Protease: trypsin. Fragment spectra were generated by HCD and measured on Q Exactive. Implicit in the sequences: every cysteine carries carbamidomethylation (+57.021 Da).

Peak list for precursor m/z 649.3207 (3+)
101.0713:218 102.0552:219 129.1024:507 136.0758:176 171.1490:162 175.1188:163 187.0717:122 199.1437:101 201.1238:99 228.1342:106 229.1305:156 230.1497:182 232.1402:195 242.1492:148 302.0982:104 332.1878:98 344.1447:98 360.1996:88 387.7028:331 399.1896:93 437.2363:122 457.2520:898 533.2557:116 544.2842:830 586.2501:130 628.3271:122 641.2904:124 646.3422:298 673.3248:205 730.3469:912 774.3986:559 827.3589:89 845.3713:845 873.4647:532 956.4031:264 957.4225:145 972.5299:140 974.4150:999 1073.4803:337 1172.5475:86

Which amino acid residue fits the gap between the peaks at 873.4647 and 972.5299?
The step is 99.0652; valine (V) has residue mass 99.0684 and matches it.

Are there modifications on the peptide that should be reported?
The answer is yes: deamidation on N11.

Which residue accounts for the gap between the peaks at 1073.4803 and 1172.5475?
A gap of 99.0672 fits valine (V), residue mass 99.0684.

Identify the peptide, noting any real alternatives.
TKDSTIQVVEN(deam)GESPQGR, high

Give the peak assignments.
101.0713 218 Q immonium
102.0552 219 E immonium
129.1024 507 unknown
136.0758 176 unknown
171.1490 162 internal-VV-CO
175.1188 163 y1+
187.0717 122 internal-GE
199.1437 101 internal-VV
201.1238 99 unknown
228.1342 106 internal-QV
229.1305 156 y4++
230.1497 182 b2+
232.1402 195 y2+
242.1492 148 internal-IQ
302.0982 104 internal-EN(deam)G
332.1878 98 unknown
344.1447 98 internal-VEN(deam)
360.1996 88 y3+
387.7028 331 b7++
399.1896 93 unknown
437.2363 122 b8++
457.2520 898 y4+
533.2557 116 b5+
544.2842 830 y5+
586.2501 130 unknown
628.3271 122 b6-H2O+
641.2904 124 unknown
646.3422 298 b6+
673.3248 205 y6+
730.3469 912 y7+
774.3986 559 b7+
827.3589 89 y8-H2O+
845.3713 845 y8+
873.4647 532 b8+
956.4031 264 y9-H2O+
957.4225 145 unknown
972.5299 140 b9+
974.4150 999 y9+
1073.4803 337 y10+
1172.5475 86 y11+

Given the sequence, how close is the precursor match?
Using the theoretical m/z of 649.3202, one obtains an error of +0.7 ppm.

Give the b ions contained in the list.
b2, b5, b6, b7, b8 and b9.